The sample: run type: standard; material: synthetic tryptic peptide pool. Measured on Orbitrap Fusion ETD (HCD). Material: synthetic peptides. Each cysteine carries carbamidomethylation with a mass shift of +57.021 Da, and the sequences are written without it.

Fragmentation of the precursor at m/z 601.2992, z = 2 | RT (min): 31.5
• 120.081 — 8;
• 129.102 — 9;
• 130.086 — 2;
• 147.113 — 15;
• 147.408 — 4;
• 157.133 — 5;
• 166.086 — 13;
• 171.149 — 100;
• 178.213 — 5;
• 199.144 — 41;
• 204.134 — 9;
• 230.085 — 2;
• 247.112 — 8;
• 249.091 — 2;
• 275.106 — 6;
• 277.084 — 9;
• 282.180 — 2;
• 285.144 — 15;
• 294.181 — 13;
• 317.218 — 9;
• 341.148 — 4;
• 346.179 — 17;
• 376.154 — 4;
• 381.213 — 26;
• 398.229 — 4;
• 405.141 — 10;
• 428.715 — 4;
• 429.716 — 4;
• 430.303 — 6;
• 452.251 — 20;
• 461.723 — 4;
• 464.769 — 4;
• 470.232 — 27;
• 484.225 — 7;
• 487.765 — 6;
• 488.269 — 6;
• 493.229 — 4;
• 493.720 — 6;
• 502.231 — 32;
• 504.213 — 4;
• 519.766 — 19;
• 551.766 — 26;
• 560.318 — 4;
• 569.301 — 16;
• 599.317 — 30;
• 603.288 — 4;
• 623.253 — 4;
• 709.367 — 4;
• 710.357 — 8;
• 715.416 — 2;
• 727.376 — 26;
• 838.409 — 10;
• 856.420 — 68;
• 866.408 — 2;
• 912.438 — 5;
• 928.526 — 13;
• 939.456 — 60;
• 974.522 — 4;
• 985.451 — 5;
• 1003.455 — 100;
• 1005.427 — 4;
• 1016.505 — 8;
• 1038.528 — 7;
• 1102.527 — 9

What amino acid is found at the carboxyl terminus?
Lysine (K)

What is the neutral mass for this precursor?
Neutral mass = 2 × (m/z − 1.00728) = 1200.584 Da.

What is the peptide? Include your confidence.
VVM[Oxidation]EQFASFK
Assignment confidence: confident, 99%

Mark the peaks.
120.081 is immonium F; 129.102 is y1-18; 130.086 is y1-17; 147.113 is y1; 171.149 is a2; 199.144 is b2; 247.112 is internal VM[Oxidation]; 249.091 is internal M[Oxidation]E-28; 277.084 is internal M[Oxidation]E; 282.180 is b3-64; 294.181 is y2; 346.179 is b3; 376.154 is internal VM[Oxidation]E; 381.213 is y3; 405.141 is internal M[Oxidation]EQ; 428.715 is y7^2+; 452.251 is y4; 470.232 is y8-64^2+; 493.229 is y8-18^2+; 493.720 is y8-17^2+; 502.231 is y8^2+; 504.213 is internal VM[Oxidation]EQ; 519.766 is y9-64^2+; 551.766 is y9^2+; 569.301 is precursor-64^2+; 599.317 is y5; 709.367 is y6-18; 710.357 is y6-17; 727.376 is y6; 838.409 is y7-18; 856.420 is y7; 939.456 is y8-64; 985.451 is y8-18; 1003.455 is y8; 1038.528 is y9-64; 1102.527 is y9

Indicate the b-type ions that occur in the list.
b2 and b3.

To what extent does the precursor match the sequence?
The deviation from the calculated m/z of 601.2997 is -0.9 ppm.

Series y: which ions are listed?
y1, y2, y3, y4, y5, y6, y7, y8 and y9.